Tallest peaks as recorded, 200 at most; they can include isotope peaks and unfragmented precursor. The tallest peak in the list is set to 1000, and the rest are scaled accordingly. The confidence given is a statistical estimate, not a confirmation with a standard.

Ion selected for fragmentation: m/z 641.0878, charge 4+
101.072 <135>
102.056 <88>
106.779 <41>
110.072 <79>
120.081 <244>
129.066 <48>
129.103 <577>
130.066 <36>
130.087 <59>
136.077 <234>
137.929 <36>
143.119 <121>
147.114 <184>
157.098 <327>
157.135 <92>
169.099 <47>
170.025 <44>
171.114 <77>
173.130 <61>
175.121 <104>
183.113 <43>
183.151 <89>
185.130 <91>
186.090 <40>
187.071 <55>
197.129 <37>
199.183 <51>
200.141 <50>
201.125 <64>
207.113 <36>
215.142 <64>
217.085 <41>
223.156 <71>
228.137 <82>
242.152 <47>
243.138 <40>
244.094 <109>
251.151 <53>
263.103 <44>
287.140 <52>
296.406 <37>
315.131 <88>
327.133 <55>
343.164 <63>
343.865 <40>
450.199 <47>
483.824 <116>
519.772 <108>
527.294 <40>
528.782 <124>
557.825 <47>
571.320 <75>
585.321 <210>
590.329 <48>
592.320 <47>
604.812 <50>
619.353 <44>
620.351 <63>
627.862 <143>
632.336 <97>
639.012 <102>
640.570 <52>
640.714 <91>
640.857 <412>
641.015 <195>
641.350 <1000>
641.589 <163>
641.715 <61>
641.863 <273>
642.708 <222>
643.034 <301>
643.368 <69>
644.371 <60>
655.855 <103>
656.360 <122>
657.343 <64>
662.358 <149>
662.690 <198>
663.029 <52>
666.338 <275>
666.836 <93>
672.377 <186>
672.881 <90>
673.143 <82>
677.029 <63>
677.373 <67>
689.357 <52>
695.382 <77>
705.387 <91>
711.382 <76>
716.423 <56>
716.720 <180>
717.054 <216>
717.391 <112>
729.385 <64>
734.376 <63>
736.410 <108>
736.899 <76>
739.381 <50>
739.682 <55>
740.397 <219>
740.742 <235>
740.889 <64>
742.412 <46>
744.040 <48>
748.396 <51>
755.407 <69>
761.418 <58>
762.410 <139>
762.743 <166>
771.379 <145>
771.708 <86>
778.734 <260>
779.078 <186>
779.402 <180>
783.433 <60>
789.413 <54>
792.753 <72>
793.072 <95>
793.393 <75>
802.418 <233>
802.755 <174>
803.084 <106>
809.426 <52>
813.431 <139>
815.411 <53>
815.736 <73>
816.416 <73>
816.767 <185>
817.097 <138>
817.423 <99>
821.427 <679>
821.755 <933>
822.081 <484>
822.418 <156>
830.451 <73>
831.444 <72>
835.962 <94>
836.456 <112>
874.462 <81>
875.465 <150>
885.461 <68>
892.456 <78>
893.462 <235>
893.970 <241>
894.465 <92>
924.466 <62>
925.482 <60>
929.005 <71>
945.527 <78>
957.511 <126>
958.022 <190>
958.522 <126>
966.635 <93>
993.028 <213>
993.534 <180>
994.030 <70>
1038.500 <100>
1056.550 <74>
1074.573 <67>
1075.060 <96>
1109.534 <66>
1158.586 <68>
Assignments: 147.114 y1 | 590.329 y5 | 945.527 y8 | 672.377 y12^2 | 736.410 y13^2 | 835.962 y15^2 | 893.462 y16^2 | 957.511 y17^2 | 993.028 y18^2 | 662.358 y18^3 | 1074.573 y19^2 | 716.720 y19^3 | 740.397 y20^3 | 778.734 y21^3 | 802.418 y22^3 | 821.427 y23^3 | 157.098 b2 | 228.137 b3 | 343.164 b4 | 1158.586 b22^2 | 130.087 y1-NH3 | 585.321 y10-H2O^2 | 129.103 a2 | 200.141 a3 | 244.094 int GAD | 315.131 int DAQ | 101.072 Imm-Q | 102.056 Imm-E | 136.077 Imm-Y | 662.690 y18^3 M+1 | 663.029 y18^3 M+2 | 672.881 y12^2 M+1 | 717.054 y19^3 M+1 | 717.391 y19^3 M+2 | 802.755 y22^3 M+1 | 803.084 y22^3 M+2 | 821.755 y23^3 M+1 | 893.970 y16^2 M+1 | 894.465 y16^2 M+2 | 993.534 y18^2 M+1 | 994.030 y18^2 M+2
Top candidate: VGADAYAKDAQQGVELARQWSAVK (confident)
Mods: none | Chemical formula: C112H177N33O36 | Mass error: +7.3 ppm | Matched intensity: 38% | Cleavages seen: 15 of 23 | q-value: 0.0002 | From protein: Cobalamin (Vitamin B12)-binding domain protein (DEACI_1424, A0A8S0WX69) | Precursor neutral mass: 2560.322 Da | Stretches of unproven order: A10-Q11, G13-L16, A17-Q19, W20-A22

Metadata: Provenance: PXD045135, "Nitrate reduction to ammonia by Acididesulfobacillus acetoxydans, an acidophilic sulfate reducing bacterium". Source organism: Acididesulfobacillus acetoxydans. Recorded for this sample: strain: DSM 29876; material: cells; medium: anoxic basal medium with glycerol and yeast extract; time: mid-exponential phase; treatment: sulfate as electron acceptor (20 mM sulfate). The sample was digested using trypsin. The spectra come from Orbitrap Exploris 480, and fragmentation was by HCD.